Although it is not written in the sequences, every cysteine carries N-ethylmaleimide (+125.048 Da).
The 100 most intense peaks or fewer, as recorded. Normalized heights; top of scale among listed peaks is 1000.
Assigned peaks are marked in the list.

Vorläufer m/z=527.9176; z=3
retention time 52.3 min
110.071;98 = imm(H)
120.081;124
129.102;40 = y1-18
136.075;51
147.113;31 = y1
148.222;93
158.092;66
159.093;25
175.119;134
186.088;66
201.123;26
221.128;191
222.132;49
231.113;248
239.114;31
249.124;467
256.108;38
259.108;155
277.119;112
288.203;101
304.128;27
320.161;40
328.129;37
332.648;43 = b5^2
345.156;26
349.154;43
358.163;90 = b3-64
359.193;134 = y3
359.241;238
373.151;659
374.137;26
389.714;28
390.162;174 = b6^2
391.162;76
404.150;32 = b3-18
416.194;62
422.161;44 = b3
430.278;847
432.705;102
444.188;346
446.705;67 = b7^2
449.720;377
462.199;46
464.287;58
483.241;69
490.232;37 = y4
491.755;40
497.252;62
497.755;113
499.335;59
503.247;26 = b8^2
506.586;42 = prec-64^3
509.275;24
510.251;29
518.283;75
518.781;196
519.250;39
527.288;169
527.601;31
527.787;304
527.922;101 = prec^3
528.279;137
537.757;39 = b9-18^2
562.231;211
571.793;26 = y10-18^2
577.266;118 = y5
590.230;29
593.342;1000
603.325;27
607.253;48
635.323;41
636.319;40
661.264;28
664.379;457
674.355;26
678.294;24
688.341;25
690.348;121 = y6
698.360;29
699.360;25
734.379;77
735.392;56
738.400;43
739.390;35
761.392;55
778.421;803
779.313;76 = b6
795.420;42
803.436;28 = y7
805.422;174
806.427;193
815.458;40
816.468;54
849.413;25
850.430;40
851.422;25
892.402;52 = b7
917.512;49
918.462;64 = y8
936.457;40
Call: HM[Oxidation]HIEDILSMPDK [90%]
Modifications: oxidation on M2 | Molecular formula: C67H108N18O22S2 | Mass error: -1.1 ppm | Matched intensity: 13% | Backbone bonds with an ion: 8 of 12 | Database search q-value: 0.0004 | Order taken from the database: H1-H3, I4-E5, P11-D12

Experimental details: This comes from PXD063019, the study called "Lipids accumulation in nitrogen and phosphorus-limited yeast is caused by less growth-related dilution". Organisms in this study: Yarrowia lipolytica and Rhodotorula toruloides. Sample details: strain: IFO0880; material: cells; method: label-free data-dependent acquisition, Orbitrap Fusion Lumos. Digestion of the proteins employed trypsin. The fragments were produced by HCD.